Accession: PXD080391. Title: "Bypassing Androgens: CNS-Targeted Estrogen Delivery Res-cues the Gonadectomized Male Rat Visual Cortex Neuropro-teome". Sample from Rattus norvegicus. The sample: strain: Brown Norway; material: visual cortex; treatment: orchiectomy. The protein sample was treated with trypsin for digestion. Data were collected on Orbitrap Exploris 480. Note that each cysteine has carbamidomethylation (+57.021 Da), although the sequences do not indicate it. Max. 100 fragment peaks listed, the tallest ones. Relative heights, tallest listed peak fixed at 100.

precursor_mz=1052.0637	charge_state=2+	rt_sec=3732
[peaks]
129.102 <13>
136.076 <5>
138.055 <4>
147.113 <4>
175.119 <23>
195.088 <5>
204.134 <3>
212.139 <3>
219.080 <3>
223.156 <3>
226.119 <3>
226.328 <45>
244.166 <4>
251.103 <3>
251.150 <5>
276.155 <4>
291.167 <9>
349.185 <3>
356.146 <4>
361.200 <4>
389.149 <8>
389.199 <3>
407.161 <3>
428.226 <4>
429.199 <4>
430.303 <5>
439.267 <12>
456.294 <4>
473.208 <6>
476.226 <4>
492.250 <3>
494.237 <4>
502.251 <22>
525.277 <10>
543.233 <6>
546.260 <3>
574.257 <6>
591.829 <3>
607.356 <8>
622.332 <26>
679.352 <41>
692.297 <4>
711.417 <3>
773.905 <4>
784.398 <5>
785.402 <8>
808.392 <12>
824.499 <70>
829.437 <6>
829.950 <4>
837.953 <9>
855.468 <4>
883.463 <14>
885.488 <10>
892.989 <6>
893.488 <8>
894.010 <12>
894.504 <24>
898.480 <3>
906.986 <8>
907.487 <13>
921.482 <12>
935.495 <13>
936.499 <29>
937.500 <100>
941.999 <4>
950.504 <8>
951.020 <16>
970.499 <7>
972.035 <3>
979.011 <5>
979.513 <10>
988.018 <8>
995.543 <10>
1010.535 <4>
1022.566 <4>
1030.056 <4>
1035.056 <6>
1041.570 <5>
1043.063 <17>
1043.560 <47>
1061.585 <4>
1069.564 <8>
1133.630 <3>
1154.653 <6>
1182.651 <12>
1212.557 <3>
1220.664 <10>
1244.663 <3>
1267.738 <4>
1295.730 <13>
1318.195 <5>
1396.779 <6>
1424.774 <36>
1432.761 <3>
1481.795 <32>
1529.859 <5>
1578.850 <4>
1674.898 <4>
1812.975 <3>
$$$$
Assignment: NSDRTPLVSVLLEGPPHSGK (almost certain)
Modifications: none
Precursor mass error: +0.4 ppm
Bond coverage: 16 of 19
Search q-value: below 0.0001
Taxon: Rattus norvegicus
Annotation: 1043.560 is precursor-NH3²⁺, 679.352 is y7, 1424.774 is b13, 1481.795 is b14, 622.332 is y6, 894.504 is y17²⁺ 13C, 1043.063 is precursor-H2O²⁺, 883.463 is b8, 129.102 is y1-H2O, 907.487 is b17²⁺ 13C, 1295.730 is b12, 808.392 is y8, 894.010 is y17²⁺, 1182.651 is b11, 921.482 is y9, 979.513 is b19²⁺ 13C, 525.277 is y5, 1220.664 is y12, 291.167 is y3, 1069.564 is b10, 906.986 is b17²⁺, 950.504 is b18²⁺, 970.499 is b9, 1396.779 is a13, 574.257 is b5, 1154.653 is a11, 473.208 is b4, 784.398 is b7, 979.011 is b19²⁺, 1529.859 is y15, 1041.570 is a10, 855.468 is a8, 1267.738 is a12, 476.226 is internal-PPHSG, 428.226 is y4, 147.113 is y1, 1578.850 is b15, 829.950 is b16-NH3²⁺, 591.829 is b11²⁺, 1812.975 is b17, 1133.630 is y11, 898.480 is b17-NH3²⁺, 546.260 is a5, 204.134 is y2
Likely interfering peptide: HLQLAIRNDEELNKLLGK (2+), giving 251.150 is b2, 430.303 is y4, 1061.585 is b9, 1432.761 is b12, 1674.898 is b14